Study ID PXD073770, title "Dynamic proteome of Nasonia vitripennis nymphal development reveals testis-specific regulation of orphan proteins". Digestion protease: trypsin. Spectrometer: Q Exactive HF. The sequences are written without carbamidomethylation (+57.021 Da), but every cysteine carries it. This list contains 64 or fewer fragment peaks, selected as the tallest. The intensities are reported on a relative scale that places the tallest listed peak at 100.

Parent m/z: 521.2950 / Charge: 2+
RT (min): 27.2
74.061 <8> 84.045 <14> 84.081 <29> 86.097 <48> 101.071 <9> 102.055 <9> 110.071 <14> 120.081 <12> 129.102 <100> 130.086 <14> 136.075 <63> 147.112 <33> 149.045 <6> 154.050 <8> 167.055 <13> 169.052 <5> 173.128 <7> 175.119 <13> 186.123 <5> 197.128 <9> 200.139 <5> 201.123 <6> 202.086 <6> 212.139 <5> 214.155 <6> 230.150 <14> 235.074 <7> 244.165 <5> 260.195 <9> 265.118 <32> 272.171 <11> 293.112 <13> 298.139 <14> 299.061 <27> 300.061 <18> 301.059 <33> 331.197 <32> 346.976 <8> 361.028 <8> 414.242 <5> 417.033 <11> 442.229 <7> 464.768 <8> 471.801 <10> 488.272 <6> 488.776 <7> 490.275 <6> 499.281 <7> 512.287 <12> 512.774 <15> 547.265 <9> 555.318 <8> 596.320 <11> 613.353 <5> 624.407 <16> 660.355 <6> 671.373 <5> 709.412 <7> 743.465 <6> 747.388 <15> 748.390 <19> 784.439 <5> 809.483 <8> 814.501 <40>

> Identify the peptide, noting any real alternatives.
[Acetyl]-ATTLNARPR
Certainty: firm
Lower-ranked matches: n/a

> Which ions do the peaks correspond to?
74.061 = imm(T), 86.097 = imm(L/I), 175.119 = y1, 272.171 = y2, 298.139 = b3-H2O, 414.242 = y7^2, 464.768 = y8^2, 512.287 = precursor-H2O^2, 512.774 = precursor-NH3^2, 596.320 = y5-NH3, 613.353 = y5, 709.412 = y6-NH3, 809.483 = y7-H2O

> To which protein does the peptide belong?
K Homology domain-containing protein (A0A7M7IQX8), residues 2 to 10 (not unique: other genes encoding it, 10).

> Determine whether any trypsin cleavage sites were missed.
Missed sites: 0.

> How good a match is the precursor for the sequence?
With a calculated m/z of 521.2936, the error comes to +2.6 ppm.

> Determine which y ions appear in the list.
y1, y2, y5, y7 and y8.